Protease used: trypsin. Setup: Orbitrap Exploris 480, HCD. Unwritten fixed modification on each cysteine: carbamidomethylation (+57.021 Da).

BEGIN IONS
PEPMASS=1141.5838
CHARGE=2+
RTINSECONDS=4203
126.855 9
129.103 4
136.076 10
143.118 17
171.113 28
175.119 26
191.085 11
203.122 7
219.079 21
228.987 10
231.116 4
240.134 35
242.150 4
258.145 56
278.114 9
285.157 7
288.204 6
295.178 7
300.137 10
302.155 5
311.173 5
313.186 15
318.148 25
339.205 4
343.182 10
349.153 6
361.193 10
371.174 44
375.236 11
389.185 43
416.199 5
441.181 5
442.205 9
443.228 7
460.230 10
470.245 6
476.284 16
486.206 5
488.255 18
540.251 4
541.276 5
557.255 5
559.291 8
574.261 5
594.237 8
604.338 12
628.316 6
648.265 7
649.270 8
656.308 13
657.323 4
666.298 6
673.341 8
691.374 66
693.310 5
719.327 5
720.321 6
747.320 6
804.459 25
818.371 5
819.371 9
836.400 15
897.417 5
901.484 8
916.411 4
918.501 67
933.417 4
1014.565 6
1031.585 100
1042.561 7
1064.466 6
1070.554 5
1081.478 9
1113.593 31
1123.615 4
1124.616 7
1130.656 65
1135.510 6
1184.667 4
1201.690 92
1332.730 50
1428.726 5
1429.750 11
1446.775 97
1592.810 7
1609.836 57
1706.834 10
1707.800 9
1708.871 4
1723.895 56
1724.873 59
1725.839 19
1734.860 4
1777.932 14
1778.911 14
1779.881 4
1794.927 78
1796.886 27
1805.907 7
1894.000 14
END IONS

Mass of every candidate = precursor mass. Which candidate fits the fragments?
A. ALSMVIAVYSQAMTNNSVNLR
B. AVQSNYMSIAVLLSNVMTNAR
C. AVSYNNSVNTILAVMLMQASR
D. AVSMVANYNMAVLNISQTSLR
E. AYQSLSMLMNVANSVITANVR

Option: D; peptide: AVSMVANYNMAVLNISQTSLR. Matching b and y ions: 2 for A, 2 for B, 5 for C, 25 for D and 1 for E.

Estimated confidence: 0.99
Annotated peaks: Y immonium = 136.076, a(2) = 143.118, b(2) = 171.113, y(1) = 175.119, internal-SM-CO = 191.085, internal-MV-CO = 203.122, internal-SM = 219.079, internal-MV = 231.116, b(3)-H2O = 240.134, b(3) = 258.145, internal-NY = 278.114, internal-VAN = 285.157, y(2) = 288.204, internal-VSM-H2O = 300.137, internal-MVA = 302.155, internal-VSM = 318.148, internal-ANY = 349.153, a(4) = 361.193, b(4)-H2O = 371.174, y(3) = 375.236, b(4) = 389.185, internal-MVAN = 416.199, internal-NISQ = 443.228, b(5)-H2O = 470.245, y(4) = 476.284, b(5) = 488.255, b(6)-H2O = 541.276, b(6) = 559.291, y(5) = 604.338, b(7)-NH3 = 656.308, b(7) = 673.341, y(6) = 691.374, y(7) = 804.459, b(8)-NH3 = 819.371, b(8) = 836.400, y(8) = 918.501, b(9)-NH3 = 933.417, y(9)-NH3 = 1014.565, y(9) = 1031.585, b(10) = 1081.478, y(10) = 1130.656, y(11)-NH3 = 1184.667, y(11) = 1201.690, y(12) = 1332.730, y(13)-NH3 = 1429.750, y(13) = 1446.775, y(14)-NH3 = 1592.810, y(14) = 1609.836, y(15) = 1723.895, y(16) = 1794.927, y(17) = 1894.000